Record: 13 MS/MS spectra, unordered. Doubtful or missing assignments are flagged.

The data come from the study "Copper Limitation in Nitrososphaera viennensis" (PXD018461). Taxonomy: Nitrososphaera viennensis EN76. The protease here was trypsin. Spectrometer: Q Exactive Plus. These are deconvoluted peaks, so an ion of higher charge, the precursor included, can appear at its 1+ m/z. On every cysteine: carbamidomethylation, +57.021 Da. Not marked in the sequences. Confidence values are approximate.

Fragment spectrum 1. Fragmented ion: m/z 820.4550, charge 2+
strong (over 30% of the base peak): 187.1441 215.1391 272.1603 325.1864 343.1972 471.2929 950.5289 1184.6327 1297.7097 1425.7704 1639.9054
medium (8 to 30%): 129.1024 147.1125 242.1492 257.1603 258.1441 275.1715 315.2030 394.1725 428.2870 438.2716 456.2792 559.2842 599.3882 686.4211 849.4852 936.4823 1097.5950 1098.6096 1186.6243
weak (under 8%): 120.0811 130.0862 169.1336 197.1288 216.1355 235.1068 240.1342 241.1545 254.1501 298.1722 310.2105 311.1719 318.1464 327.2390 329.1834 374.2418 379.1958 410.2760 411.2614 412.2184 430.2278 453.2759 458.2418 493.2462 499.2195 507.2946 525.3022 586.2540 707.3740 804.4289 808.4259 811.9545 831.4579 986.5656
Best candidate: TLGALSFTYSKPVQK
Confidence: confident, 99%
Modified residues: none; Explained intensity: 89%; Protein match: Acetylornithine aminotransferase (argD2, A0A060HFM6); Position in protein: 156-170; Organism: Nitrososphaera viennensis; Measured neutral mass: 1638.895 Da; Residues whose order the peaks leave open: T1-L2
Peaks accounted for: y10 1184.6327, a2 187.1441, y4 471.2929, b4 343.1972, b3 272.1603, y13 1425.7704, prec 1639.9054, y8 950.5289, b2 215.1391, y11 1297.7097, b4-H2O 325.1864, y7 849.4852, y6 686.4211, y9 1097.5950, a4 315.2030, b5-H2O 438.2716, internal LGA 242.1492, y5 599.3882, y1-H2O 129.1024, y2 275.1715, a5 428.2870, b5 456.2792, y2-NH3 258.1441, y1 147.1125, y2-H2O 257.1603, b9-H2O 936.4823, y1-NH3 130.0862, imm F 120.0811, b2-H2O 197.1288, b3-H2O 254.1501, internal SK 216.1355, internal SFTY 499.2195, internal SF 235.1068, internal GALS 329.1834, b6-H2O 525.3022, internal YSK 379.1958, y3 374.2418

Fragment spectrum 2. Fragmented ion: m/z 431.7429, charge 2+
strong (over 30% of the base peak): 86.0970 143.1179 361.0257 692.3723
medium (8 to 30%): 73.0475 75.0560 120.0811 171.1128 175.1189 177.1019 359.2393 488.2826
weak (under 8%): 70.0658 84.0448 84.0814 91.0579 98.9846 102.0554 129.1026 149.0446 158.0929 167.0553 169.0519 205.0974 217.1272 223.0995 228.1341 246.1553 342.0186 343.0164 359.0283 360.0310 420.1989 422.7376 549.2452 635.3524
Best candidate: GIGFELAR
Confidence: confident, 99%
Modified residues: none; Explained intensity: 73%; Protein match: 3-oxoacyl-(Acyl-carrier-protein) reductase (fabG1, A0A060HN26); Position in protein: 24-31; Organism: Nitrososphaera viennensis; Measured neutral mass: 861.471 Da; Residues whose order the peaks leave open: G1-I2
Peaks accounted for: a2 143.1179, y6 692.3723, imm L/I 86.0970, b2 171.1128, y1 175.1189, y4 488.2826, imm F 120.0811, internal GF-CO 177.1019, y3 359.2393, y5 635.3524, b3 228.1341, imm E 102.0554, internal GF 205.0974, y2 246.1553, imm E-H2O 84.0448, prec-H2O++ 422.7376, y1-NH3 158.0929

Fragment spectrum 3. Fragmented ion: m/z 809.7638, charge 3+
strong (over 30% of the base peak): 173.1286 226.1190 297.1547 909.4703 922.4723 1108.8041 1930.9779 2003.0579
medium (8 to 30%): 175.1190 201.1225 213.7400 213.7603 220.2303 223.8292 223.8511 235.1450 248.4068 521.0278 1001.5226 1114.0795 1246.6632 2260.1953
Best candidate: SLPQALEELHQDAIYFLAGRR
Confidence: fairly confident, 90%
Modified residues: none; Explained intensity: 41%; Protein match: DEAD/DEAH box helicase domain-containing protein (NVIE_015100, A0A060HKF4); Position in protein: 613-633; Organism: Nitrososphaera viennensis; Measured neutral mass: 2426.270 Da; Residues whose order the peaks leave open: S1-L2, P3-Q4, E7-Q11, D12-R20
Peaks accounted for: a2 173.1286, y15++ 909.4703, internal PQA 297.1547, y16 1930.9779, y1 175.1190, b2 201.1225, y19++ 1114.0795, y17++ 1001.5226, b11 1246.6632

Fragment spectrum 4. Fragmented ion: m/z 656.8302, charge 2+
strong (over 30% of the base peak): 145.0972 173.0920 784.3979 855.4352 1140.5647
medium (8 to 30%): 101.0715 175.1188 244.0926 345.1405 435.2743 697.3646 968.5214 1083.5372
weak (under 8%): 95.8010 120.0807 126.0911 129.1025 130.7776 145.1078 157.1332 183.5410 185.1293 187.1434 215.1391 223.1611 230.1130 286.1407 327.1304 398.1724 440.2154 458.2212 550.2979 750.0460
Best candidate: TAGDLASFDLFR
Confidence: confident, 99%
Modified residues: none; Explained intensity: 94%; Protein match: DNA polymerase IV (dbh2, A0A060HMW4); Position in protein: 211-222; Organism: Nitrososphaera viennensis; Measured neutral mass: 1311.646 Da; Residues whose order the peaks leave open: T1-A2, L10-F11
Peaks accounted for: a2 145.0972, y7 855.4352, y6 784.3979, y10 1140.5647, b2 173.0920, b4 345.1405, y8 968.5214, y3 435.2743, y5 697.3646, y1 175.1188, internal AGD 244.0926, y9 1083.5372, b3 230.1130, internal GDL 286.1407, b5-H2O 440.2154, b4-H2O 327.1304, imm F 120.0807, y4 550.2979, b5 458.2212, internal LA 185.1293, internal LA-CO 157.1332

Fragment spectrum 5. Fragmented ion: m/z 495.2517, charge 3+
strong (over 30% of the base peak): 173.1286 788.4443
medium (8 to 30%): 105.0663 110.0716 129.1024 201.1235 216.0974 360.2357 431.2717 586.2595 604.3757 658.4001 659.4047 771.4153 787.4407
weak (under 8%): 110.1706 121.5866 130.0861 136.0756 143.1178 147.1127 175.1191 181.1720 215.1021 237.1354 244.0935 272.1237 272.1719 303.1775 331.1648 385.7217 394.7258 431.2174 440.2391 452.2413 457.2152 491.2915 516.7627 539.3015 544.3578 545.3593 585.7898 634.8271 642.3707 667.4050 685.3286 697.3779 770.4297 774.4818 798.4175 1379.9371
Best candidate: SQVHEPVDRNFR
Confidence: fairly confident, 90%
Modified residues: none; Explained intensity: 8%; Protein match: Transcription initiation factor IIB (tfb1, A0A060HC45); Position in protein: 110-121; Organism: Nitrososphaera viennensis; Measured neutral mass: 1482.733 Da; Residues whose order the peaks leave open: S1-Q2, V3-H4, P6-F11
Peaks accounted for: imm H 110.0716, b2 216.0974, y1 175.1191, y7++ 452.2413, y10++ 634.8271, y8++ 516.7627

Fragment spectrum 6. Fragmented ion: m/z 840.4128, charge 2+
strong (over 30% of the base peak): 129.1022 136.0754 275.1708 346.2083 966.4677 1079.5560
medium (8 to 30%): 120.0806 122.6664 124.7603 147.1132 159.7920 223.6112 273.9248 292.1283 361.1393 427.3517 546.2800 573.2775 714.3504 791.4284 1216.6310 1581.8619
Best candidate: ATYQHLAFMAAEAGAK
Confidence: fairly confident, 90%
Modified residues: none; Explained intensity: 77%; Protein match: Putative digeranylgeranylglycerophospholipid reductase (NVIE_011700, A0A060HIR6); Position in protein: 106-121; Organism: Nitrososphaera viennensis; Measured neutral mass: 1678.811 Da; Residues whose order the peaks leave open: A1-Q4, A7-A10, A11-E12, G14-A15
Peaks accounted for: y10 966.4677, imm Y 136.0754, y1-H2O 129.1022, y4 346.2083, y3 275.1708, y11 1079.5560, internal YQ 292.1283, y12 1216.6310, y1 147.1132, imm F 120.0806, y6 546.2800, b6 714.3504

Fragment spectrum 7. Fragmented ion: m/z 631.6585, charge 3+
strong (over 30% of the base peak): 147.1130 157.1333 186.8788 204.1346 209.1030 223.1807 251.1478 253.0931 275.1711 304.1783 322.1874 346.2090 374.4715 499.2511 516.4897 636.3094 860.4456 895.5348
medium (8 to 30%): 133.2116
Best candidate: IAHDAGALFHTDAVQAAGK
Confidence: fairly confident, 90%
Modified residues: none; Explained intensity: 73%; Protein match: cysteine desulfurase (iscS, A0A060HK03); Position in protein: 171-189; Organism: Nitrososphaera viennensis; Measured neutral mass: 1891.954 Da; Residues whose order the peaks leave open: I1-H3, D4-A7, L8-F9, T11-Q15
Peaks accounted for: y3 275.1711, y1 147.1130, y2 204.1346, internal AH 209.1030, internal HD 253.0931, b7 636.3094, y9 860.4456, b3-H2O 304.1783, y10++ 499.2511, b3 322.1874, y4 346.2090, a2 157.1333

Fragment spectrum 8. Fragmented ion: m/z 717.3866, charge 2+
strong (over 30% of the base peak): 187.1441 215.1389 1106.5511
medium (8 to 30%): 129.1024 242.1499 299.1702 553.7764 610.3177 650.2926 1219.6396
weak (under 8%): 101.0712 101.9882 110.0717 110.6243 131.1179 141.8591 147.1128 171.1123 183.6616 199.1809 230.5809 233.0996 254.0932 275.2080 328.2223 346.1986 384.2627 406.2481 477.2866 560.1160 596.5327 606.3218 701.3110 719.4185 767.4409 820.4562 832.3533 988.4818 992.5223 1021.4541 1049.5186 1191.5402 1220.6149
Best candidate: TLIGGGDTLEAMKK
Confidence: confident, 99%
Modified residues: none; Explained intensity: 82%; Protein match: Phosphoglycerate kinase (pgk, A0A060HG26); Position in protein: 353-366; Organism: Nitrososphaera viennensis; Measured neutral mass: 1432.759 Da; Residues whose order the peaks leave open: T1-L2, G6-D7
Peaks accounted for: a2 187.1441, b2 215.1389, y11 1106.5511, y12 1219.6396, y1-H2O 129.1024, y12++ 610.3177, y11++ 553.7764, y10 1049.5186, y7 820.4562, y5 606.3218, y1 147.1128, y9 992.5223, y4 477.2866, y2 275.2080, b3 328.2223, internal IG 171.1123, y6 719.4185, y3 406.2481

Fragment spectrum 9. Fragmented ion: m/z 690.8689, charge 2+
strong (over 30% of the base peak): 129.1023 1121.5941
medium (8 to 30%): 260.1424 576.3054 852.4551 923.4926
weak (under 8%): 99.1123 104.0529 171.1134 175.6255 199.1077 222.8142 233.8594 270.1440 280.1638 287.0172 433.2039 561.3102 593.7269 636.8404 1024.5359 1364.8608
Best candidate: MKPTAYLVNTSR
Confidence: fairly confident, 90%
Modified residues: none; Explained intensity: 49%; Protein match: 2-hydroxyacid dehydrogenase (NVIE_016370, A0A060HH33); Position in protein: 226-237; Organism: Nitrososphaera viennensis; Measured neutral mass: 1379.723 Da; Residues whose order the peaks leave open: M1-K2, Y6-L7, V8-R12
Peaks accounted for: y10 1121.5941, y8 923.4926, y7 852.4551, b2 260.1424, y5 576.3054, internal PT 199.1077, internal PT-CO 171.1134, imm M 104.0529, y9 1024.5359, internal PTA 270.1440, internal PTAY 433.2039

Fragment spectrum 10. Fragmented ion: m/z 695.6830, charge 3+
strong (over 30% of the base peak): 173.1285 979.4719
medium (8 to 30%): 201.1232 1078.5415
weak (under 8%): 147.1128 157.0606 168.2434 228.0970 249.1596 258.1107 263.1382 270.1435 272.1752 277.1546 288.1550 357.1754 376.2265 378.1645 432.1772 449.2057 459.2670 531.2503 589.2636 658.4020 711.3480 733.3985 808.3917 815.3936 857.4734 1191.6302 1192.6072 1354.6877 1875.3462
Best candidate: SLSSAADVYLVPGNHDGNIR
Confidence: fairly confident, 90%
Modified residues: none; Explained intensity: 88%; Protein match: Putative phosphoesterase (NVIE_008660, A0A060HNE7); Position in protein: 95-114; Organism: Nitrososphaera viennensis; Measured neutral mass: 2084.027 Da; Residues whose order the peaks leave open: S1-L2, S4-V8, P12-N14, H15-D16, G17-R20
Peaks accounted for: y9 979.4719, a2 173.1285, b2 201.1232, y10 1078.5415, y4 459.2670, internal YL 277.1546, internal DVY 378.1645, b4-H2O 357.1754, b3 288.1550, y12 1354.6877, y6 711.3480, internal VY 263.1382, internal YL-CO 249.1596, y11 1191.6302, b3-H2O 270.1435, internal ADVY 449.2057, internal AAD 258.1107

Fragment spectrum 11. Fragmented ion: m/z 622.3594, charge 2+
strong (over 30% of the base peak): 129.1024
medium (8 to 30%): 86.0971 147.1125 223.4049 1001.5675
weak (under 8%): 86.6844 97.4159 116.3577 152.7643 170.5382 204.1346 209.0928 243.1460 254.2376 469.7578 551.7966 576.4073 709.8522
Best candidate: KNPAAANFLLGK
Confidence: fairly confident, 90%
Modified residues: none; Explained intensity: 77%; Protein match: Aspartyl/glutamyl-tRNA(Asn/Gln) amidotransferase subunit B (gatB, A0A060HK28); Position in protein: 464-475; Organism: Nitrososphaera viennensis; Measured neutral mass: 1242.704 Da; Residues whose order the peaks leave open: K1-N2, P3-L10
Peaks accounted for: y1-H2O 129.1024, y10 1001.5675, imm L/I 86.0971, y1 147.1125, y2 204.1346, b2 243.1460

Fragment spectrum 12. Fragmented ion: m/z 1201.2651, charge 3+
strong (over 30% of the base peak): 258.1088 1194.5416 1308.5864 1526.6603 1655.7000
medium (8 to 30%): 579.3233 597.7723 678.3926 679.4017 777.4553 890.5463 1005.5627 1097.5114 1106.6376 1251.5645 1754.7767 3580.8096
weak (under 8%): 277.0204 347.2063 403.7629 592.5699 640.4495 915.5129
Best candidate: IGIASHVVLDTIKGADGTVVESMGGPPCYCGITAR
Confidence: fairly confident, 90%
Modified residues: only the fixed ones; Explained intensity: 82%; Protein match: PfkB family carbohydrate kinase (NVIE_005540, A0A060HDE7); Position in protein: 3-37; Organism: Nitrososphaera viennensis; Measured neutral mass: 3600.773 Da; Residues whose order the peaks leave open: I1-H6, I12-V19, S22-M23, P26-I32, T33-R35
Peaks accounted for: y12 1308.5864, y10 1194.5416, y15 1655.7000, y14 1526.6603, y16 1754.7767, b8 777.4553, b11 1106.6376, b7 678.3926, y11 1251.5645, y10++ 597.7723, b6 579.3233, b9 890.5463, b10 1005.5627, b19-H2O++ 915.5129, y3 347.2063

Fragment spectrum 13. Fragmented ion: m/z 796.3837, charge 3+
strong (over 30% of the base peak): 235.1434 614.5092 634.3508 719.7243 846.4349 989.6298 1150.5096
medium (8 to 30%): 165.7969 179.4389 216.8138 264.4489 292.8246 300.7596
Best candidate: YVKDYVLCPVCGSPDTRTEK
Confidence: tentative, 60%
Measured neutral mass: 2386.129 Da
Peaks accounted for: y10 1150.5096, y5 634.3508, y7 846.4349, a2 235.1434